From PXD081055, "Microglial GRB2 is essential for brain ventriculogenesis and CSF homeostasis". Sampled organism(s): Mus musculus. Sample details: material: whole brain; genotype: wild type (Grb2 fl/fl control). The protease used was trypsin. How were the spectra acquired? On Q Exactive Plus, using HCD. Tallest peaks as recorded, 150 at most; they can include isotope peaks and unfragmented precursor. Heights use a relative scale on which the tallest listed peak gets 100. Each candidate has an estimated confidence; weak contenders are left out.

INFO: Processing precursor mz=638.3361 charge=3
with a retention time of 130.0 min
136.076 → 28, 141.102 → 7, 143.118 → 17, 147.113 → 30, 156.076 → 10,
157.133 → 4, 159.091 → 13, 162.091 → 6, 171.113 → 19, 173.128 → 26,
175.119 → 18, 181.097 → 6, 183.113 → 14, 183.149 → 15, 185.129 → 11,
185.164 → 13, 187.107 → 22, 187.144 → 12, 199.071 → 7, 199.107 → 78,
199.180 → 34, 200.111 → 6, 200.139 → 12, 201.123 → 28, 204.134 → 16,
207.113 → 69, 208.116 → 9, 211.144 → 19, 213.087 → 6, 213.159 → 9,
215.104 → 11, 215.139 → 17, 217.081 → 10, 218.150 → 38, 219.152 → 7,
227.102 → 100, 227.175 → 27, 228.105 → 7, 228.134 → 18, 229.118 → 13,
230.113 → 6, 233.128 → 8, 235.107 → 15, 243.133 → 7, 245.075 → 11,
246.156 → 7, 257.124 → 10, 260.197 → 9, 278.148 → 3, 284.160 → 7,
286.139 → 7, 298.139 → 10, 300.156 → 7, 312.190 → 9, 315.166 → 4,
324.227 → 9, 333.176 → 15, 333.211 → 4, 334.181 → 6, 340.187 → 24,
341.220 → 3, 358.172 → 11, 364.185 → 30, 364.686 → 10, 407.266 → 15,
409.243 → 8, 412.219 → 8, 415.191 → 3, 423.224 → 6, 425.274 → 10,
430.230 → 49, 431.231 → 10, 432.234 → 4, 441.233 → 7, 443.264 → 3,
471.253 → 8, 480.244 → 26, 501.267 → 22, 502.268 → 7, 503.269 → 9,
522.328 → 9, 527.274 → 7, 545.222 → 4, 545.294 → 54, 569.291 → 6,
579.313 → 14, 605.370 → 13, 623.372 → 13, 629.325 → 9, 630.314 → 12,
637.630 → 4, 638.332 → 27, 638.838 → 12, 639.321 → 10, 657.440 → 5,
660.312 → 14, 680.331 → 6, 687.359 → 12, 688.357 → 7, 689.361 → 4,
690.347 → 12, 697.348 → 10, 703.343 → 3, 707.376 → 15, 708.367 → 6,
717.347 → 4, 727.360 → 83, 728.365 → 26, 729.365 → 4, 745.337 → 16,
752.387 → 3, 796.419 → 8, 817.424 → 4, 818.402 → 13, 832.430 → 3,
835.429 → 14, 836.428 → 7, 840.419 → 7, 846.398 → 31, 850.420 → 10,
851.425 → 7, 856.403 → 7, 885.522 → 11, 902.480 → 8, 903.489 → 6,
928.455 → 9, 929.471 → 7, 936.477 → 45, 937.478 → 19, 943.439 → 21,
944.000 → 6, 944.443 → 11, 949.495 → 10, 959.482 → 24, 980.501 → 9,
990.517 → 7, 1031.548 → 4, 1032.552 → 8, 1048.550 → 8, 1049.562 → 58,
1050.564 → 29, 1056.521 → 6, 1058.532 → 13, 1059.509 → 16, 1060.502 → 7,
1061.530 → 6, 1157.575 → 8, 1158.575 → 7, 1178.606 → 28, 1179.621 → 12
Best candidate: SFPTPLLTLSEPEAPEGK
Estimated confidence: 99%
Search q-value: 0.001 | From protein: Intercellular adhesion molecule 5 (Icam5, Q60625) | Observed mass: 1911.986 Da | Cleavage: one end was not made by the enzyme | Order not shown by the fragments: S1-F2, P3-L7
Fragment annotation:
mz,ion
147.11,y1
187.11,y2-NH3
204.13,y2
207.11,a2
208.12,a2 isotope
235.11,b2
298.14,int(PEA)
312.19,int(TPL)
315.17,y3-H2O
324.23,int(PLL)
333.18,y3
334.18,y3 isotope
364.19,y7^2
364.69,y7^2 isotope
409.24,int(PTPL)
412.22,y4-H2O
415.19,b4-H2O
425.27,int(TPLL)
430.23,y4
431.23,y4 isotope
432.23,y4 2nd isotope
501.27,y5
502.27,y5 isotope
522.33,int(PTPLL)
630.31,y6
638.33,precursor^3
727.36,y7
728.37,y7 isotope
729.37,y7 2nd isotope
856.40,y8
943.44,y9
944.44,y9 isotope
1056.52,y10
1157.58,y11
1158.58,y11 isotope